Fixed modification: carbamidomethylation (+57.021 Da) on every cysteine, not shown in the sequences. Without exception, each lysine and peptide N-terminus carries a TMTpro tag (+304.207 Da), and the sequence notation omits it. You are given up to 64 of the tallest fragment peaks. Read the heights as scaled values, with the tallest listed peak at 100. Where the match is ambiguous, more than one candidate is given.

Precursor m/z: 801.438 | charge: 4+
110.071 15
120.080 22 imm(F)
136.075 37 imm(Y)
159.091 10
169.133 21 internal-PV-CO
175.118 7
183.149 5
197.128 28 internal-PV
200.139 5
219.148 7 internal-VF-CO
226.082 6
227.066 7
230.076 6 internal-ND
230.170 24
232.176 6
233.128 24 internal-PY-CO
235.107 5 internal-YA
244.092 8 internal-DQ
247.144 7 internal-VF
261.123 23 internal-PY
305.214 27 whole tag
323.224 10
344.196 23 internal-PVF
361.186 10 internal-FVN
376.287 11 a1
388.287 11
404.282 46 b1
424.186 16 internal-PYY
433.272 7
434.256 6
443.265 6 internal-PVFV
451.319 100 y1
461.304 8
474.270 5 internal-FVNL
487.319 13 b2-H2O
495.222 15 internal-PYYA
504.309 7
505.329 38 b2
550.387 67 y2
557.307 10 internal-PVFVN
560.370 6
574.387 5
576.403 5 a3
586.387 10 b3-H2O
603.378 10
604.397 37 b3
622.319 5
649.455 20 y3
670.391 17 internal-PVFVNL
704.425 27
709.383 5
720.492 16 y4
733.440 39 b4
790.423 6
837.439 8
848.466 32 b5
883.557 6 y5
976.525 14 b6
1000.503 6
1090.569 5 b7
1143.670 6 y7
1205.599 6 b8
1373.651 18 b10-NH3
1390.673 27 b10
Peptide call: VTVEDQNDNAPVFVNLPYYAVVK, 0.99
Formula: C135[13C]14H230N30[15N]4O43
Calculated mass: 3201.7207 Da
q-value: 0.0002
Measured neutral mass: 3201.723 Da

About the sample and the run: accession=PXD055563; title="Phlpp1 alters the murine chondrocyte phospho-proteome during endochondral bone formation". Derived from Mus musculus. The sample: material: chondrocytes; extract: total protein (unenriched); fraction: 09. Digestion of the proteins employed trypsin. Instrument used: Orbitrap Fusion Lumos.